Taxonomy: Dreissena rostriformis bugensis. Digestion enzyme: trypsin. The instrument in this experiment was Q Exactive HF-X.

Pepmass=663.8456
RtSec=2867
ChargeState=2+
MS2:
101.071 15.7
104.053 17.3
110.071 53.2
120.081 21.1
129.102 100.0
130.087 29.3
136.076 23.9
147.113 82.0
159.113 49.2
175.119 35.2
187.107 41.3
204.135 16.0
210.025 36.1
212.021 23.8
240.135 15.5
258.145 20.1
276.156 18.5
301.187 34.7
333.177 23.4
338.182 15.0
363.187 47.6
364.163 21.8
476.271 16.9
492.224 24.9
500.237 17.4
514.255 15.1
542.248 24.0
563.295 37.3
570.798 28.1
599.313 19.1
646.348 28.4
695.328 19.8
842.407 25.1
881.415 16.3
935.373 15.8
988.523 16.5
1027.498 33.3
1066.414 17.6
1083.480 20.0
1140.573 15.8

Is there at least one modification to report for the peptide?
Yes, the following: carbamidomethylation on C7.

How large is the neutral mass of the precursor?
1325.677 Da; that is (m/z − 1.00728) times 2.

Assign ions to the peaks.
147.113 = y1, 276.156 = y2, 333.177 = y3, 842.407 = y7, 1027.498 = y9, 514.255 = y9²⁺, 1140.573 = y10, 570.798 = y10²⁺, 187.107 = b2, 881.415 = b8, 129.102 = y1-H2O, 130.087 = y1-NH3, 258.145 = y2-H2O, 159.113 = a2, 101.071 = imm(Q), 110.071 = imm(H)

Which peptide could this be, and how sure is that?
SVIGQHC(+57.02)VIGEK, confident

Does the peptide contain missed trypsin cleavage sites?
None were missed.

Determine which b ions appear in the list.
b2 and b8.